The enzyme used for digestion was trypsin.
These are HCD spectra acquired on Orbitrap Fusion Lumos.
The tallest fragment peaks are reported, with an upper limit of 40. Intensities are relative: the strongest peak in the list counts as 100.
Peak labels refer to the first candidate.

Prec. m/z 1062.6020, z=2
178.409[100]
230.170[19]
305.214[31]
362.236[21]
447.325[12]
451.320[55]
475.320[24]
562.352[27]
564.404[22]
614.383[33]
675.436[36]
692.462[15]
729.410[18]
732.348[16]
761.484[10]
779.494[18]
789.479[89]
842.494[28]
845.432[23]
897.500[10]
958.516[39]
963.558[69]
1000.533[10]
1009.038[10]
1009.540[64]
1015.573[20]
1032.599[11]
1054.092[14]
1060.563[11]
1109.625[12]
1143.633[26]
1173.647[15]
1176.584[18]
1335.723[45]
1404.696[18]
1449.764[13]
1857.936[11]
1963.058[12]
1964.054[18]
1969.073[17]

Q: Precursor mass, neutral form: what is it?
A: The expression (m/z − 1.00728) × 2 evaluates to 2123.189 Da.

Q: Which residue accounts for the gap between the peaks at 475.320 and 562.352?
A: The interval measures 87.032 and matches serine (S), residue mass 87.032.

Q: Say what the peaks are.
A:
305.214 whole tag
362.236 b(1)
447.325 a(2)
451.320 y(1)
475.320 b(2)
562.352 b(3)
564.404 y(2)
675.436 b(4)
692.462 y(3)
761.484 y(4)-H2O
779.494 y(4)
789.479 b(5)
963.558 y(5)-H2O
1015.573 b(7)
1054.092 parent-NH3^2+
1109.625 y(6)
1143.633 b(8)
1335.723 y(8)
1449.764 y(9)

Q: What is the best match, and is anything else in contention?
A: [TMTpro]-GISLNPEQW[Oxidation]SQLK[TMTpro]
Chance of being right: 0.90